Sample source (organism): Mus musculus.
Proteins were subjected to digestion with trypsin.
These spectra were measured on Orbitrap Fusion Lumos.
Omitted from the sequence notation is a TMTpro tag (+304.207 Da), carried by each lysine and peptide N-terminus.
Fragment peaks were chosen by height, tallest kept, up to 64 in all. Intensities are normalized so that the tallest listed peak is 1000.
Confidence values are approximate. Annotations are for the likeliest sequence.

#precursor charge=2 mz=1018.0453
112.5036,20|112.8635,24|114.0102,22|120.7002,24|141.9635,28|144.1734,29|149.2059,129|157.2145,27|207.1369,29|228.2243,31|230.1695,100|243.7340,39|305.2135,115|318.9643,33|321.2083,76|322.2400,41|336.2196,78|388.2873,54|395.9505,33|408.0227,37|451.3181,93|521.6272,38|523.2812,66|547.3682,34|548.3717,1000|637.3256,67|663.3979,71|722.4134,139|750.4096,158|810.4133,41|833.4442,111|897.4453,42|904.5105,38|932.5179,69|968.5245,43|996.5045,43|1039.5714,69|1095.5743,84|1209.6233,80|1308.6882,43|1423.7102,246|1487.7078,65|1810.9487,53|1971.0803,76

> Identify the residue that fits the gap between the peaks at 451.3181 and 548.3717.
Measured gap 97.0536 versus residue mass 97.0528: a match to proline (P).

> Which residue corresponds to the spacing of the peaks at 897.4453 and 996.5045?
Subtraction gives 99.0592, which matches the residue mass of valine (V) (99.0684).

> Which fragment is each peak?
y1 451.3181; y2 548.3717; y3 663.3979; y6 1039.5714; b1 523.2812; b3 637.3256; b4 750.4096; b5 897.4453; b6 996.5045; b10 1487.7078; b5-CH4SO 833.4442; b6-CH4SO 932.5179; b7-CH4SO 1095.5743; b8-CH4SO 1209.6233; b9-CH4SO 1308.6882; b10-CH4SO 1423.7102; a4 722.4134; tag ion 305.2135

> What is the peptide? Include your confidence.
W(diox)GGIM(ox)VYNVDPK (0.90)